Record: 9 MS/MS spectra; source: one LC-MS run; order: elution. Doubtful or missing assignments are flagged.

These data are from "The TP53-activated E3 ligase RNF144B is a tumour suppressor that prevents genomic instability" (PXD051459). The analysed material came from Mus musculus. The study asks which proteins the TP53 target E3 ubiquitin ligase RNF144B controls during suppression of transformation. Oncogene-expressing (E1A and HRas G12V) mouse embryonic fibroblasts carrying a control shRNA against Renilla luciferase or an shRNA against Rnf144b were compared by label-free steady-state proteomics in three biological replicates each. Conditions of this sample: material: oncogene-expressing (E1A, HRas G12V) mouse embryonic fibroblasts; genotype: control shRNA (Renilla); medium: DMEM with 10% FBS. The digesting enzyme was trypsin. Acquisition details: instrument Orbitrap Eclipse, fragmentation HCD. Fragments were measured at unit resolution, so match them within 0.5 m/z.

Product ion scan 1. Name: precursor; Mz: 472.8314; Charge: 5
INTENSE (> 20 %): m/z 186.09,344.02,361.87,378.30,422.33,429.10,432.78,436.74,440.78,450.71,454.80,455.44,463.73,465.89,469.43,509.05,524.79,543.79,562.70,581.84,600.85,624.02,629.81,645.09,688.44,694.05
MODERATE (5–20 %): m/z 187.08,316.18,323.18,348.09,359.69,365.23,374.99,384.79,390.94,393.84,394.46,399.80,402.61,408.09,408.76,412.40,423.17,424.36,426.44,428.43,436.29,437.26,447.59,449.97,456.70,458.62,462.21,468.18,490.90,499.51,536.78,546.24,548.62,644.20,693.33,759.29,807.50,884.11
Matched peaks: -
Candidate peptides: unidentified

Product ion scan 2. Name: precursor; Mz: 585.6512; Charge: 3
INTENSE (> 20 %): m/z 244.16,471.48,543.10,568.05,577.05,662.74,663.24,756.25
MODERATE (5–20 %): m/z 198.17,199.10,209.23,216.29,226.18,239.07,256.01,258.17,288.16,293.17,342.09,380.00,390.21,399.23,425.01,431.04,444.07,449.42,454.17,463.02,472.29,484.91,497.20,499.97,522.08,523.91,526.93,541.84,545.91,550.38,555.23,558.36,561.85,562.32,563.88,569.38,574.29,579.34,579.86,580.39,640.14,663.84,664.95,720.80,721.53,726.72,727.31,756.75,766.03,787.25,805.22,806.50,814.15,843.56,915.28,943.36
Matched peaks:
244.16 y2
574.29 y6
662.74 y13^2
727.31 y14^2
814.15 y16^2
431.04 b5
720.80 b15^2
756.25 b16^2
226.18 y2-18
198.17 b3-18
399.23 b9-18^2
216.29 b5^2 or b3
805.22 b17^2 or y16-18^2
579.86 parent-18^3
Candidate peptides:
  AGSSKPEASRPLTTGAPK (good)

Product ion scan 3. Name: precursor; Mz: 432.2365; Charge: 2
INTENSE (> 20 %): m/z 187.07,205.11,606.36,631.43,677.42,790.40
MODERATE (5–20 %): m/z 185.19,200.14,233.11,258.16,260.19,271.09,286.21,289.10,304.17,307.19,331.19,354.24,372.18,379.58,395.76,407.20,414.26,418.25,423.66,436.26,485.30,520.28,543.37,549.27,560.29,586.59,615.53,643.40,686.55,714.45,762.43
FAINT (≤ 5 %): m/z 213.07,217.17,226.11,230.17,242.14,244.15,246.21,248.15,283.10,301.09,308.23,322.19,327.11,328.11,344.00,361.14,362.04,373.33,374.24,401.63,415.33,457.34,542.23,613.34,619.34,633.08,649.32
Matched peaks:
260.19 y2
331.19 y3
560.29 y5
631.43 y6
762.43 y7
233.11 b2
304.17 b3
543.37 y5-17
613.34 y6-18
307.19 y6-18^2
286.21 b3-18
205.11 a2
Candidate peptides:
  TMAQTAIK (fair)

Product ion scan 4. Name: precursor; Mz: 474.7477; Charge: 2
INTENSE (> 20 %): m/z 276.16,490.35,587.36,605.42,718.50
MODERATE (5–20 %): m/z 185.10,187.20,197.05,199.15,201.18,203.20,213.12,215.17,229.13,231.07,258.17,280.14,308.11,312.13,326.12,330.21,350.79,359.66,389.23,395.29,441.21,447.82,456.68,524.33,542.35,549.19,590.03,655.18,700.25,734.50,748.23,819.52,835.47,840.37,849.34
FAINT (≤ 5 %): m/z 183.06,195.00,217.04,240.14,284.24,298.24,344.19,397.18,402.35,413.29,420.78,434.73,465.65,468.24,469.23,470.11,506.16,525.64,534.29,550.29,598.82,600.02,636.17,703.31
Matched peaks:
276.16 y2
389.23 y3
490.35 y4
605.42 y5
718.50 y6
819.52 y7
231.07 b2
344.19 b3
258.17 y2-18
587.36 y5-18
213.12 b2-18
441.21 b4-18
542.35 b5-18
203.20 a2
Candidate peptides:
  ETLDTLEK (firm)

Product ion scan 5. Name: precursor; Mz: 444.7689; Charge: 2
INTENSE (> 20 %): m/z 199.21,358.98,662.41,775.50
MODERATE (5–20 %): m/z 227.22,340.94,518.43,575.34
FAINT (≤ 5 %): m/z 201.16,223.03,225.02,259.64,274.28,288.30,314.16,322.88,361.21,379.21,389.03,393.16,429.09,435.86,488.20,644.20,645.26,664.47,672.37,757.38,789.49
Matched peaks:
274.28 y2
518.43 y4
259.64 y4^2
575.34 y5
662.41 y6
775.50 y7
227.22 b2
757.38 y7-18
199.21 a2
Candidate peptides:
  ILSGPFVR (good)

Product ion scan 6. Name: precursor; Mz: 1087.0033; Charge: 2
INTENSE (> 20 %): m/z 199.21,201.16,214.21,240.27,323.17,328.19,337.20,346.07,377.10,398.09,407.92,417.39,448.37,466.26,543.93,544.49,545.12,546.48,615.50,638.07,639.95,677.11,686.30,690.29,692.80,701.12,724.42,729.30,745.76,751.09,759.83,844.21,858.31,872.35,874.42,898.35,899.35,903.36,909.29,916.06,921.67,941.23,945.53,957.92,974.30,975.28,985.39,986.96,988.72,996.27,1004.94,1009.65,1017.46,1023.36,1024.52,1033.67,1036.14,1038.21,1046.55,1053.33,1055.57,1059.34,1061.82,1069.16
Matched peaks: -
Candidate peptides: no peptide assigned

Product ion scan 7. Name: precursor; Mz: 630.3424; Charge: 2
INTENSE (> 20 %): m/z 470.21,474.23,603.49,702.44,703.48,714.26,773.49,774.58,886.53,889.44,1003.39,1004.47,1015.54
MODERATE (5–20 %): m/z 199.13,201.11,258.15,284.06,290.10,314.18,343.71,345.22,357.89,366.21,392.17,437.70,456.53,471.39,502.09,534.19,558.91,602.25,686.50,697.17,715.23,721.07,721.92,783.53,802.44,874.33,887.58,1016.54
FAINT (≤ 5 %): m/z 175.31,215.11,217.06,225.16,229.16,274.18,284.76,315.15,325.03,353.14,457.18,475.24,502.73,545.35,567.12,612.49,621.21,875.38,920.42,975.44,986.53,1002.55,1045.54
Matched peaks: -
Candidate peptides: not identified

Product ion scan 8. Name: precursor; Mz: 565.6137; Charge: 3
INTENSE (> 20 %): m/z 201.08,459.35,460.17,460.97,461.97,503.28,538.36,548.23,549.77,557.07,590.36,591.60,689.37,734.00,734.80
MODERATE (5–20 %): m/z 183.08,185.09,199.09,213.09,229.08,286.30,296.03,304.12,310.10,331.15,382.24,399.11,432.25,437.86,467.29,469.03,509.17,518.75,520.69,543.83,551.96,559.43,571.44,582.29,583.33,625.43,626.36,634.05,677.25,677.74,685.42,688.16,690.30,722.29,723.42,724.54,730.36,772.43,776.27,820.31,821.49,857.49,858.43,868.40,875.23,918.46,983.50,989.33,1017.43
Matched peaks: -
Candidate peptides: no reliable match

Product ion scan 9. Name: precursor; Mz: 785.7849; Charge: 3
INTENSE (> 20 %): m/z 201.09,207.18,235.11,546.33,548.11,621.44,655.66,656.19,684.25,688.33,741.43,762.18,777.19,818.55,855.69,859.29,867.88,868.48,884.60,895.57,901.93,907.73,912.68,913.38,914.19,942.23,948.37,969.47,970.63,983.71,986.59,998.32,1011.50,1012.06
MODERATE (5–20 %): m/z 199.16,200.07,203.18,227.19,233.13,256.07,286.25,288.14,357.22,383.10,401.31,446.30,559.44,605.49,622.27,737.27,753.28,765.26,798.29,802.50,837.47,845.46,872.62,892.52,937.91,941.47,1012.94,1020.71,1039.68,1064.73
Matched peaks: -
Candidate peptides: none found